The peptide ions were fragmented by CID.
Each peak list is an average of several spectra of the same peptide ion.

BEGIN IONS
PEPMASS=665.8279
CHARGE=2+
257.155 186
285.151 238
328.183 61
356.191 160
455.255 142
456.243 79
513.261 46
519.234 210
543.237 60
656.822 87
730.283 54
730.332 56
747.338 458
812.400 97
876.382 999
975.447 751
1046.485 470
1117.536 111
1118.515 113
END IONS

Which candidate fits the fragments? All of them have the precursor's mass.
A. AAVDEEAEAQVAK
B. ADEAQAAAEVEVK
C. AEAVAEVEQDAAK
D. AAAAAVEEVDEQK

AAAAAVEEVDEQK, option D.

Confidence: secure
Annotated peaks: 257.155 y2-H2O, 285.151 b4, 356.191 b5, 455.255 b6, 519.234 y4, 656.822 parent-H2O²⁺, 747.338 y6, 812.400 b9, 876.382 y7, 975.447 y8, 1046.485 y9, 1117.536 y10